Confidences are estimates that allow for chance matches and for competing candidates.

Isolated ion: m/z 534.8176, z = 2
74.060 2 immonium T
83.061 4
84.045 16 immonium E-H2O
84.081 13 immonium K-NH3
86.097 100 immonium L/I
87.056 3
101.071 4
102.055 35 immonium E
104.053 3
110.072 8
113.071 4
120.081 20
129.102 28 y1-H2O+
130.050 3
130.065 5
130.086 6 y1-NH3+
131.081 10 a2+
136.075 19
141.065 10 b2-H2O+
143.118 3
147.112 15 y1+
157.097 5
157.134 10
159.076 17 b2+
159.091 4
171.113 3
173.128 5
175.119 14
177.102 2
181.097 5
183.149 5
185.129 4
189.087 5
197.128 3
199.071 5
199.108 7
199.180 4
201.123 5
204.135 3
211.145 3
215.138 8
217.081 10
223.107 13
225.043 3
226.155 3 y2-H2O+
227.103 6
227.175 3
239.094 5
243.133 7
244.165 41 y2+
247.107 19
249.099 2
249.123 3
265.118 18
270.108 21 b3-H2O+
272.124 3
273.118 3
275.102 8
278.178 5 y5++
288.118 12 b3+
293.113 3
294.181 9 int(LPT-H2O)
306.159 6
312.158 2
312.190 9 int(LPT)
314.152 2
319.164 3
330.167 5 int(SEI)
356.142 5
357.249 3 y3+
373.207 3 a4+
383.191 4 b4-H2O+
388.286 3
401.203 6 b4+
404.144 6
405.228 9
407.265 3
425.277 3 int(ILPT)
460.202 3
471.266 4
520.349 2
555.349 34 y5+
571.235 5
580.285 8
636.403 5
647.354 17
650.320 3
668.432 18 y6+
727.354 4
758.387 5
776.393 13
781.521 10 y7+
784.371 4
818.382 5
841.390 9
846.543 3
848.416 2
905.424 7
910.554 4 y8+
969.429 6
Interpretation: ASEILPTIPK
Estimated probability: 0.99
Modified residues: none
Formula: C49H85N11O15
Calculated mass: 1067.6227 Da
Intensity explained: 51%
Bonds covered: 7 of 9
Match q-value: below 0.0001
Neutral mass: 1067.621 Da
Residues whose order the peaks leave open: A1-S2, P6-T7

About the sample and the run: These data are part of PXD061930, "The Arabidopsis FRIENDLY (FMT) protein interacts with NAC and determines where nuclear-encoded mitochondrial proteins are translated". Derived from Arabidopsis thaliana. Conditions of this sample: material: seedlings; time: 8 days growth, 6 h biotin labelling; medium: liquid medium; extract: streptavidin-purified biotinylated proteins, on-bead trypsin digest. Enzyme: trypsin. Which instrument? Q Exactive Plus.